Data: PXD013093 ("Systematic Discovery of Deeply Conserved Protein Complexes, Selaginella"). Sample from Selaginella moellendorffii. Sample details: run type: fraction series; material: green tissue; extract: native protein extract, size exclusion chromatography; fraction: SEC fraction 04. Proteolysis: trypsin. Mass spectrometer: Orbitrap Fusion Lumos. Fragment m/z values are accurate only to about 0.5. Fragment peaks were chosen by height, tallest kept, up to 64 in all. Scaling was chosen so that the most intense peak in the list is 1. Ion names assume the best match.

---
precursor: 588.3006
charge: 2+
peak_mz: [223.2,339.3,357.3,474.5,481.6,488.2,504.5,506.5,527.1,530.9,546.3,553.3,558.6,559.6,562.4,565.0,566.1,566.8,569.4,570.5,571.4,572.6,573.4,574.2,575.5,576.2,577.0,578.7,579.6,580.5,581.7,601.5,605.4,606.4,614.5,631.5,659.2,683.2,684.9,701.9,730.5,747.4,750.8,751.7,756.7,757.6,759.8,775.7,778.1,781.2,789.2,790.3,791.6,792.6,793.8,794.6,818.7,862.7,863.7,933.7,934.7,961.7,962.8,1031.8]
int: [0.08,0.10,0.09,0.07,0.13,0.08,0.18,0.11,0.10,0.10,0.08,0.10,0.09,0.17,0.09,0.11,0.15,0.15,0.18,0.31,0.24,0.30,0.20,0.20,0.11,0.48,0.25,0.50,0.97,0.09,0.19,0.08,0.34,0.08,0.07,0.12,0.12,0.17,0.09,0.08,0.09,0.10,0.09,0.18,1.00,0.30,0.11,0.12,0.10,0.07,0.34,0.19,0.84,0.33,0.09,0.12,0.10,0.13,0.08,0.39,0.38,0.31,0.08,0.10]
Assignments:
504.5,y4
605.4,y5
791.6,y6
961.7,y8
481.6,y8++
553.3,b5-H2O
357.3,a4 or y3-H2O
579.6,prec-H2O++
606.4,y5 13C
792.6,y6 13C
962.8,y8 13C
Call: VDGLWTEVEK
Reliability: strong
Other contenders: none
Modifications: none | Chemical formula: C53H82N12O18 | Theoretical neutral mass: 1174.5870 Da | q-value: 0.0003 | Observed mass: 1174.587 Da